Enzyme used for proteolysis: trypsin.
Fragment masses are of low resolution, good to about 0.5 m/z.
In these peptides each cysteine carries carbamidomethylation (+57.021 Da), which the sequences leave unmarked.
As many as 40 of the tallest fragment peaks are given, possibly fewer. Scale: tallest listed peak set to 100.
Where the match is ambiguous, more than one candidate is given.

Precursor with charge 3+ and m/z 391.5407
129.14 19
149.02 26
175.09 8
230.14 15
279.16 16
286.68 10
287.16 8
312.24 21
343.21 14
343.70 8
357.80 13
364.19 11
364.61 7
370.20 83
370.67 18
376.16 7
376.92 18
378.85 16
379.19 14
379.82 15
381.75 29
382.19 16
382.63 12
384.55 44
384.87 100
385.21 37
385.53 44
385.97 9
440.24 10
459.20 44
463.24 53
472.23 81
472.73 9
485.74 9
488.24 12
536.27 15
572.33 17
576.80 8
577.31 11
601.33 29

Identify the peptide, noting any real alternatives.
{"TKEEILM(ox)HR": 0.99}

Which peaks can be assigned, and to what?
y1 175.09, b2 230.14, y4 2+ 286.68, y2 312.24, y5 2+ 343.21, b6 2+ 357.80, y3 459.20, y7 2+ 472.23, b4 488.24, y8 2+ 536.27, y4 572.33, b5 601.33

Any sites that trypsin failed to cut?
1: after K2.

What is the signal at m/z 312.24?
The ion observed at m/z 312.24 is y2. It represents the last 2 residues (HR), charge 1+.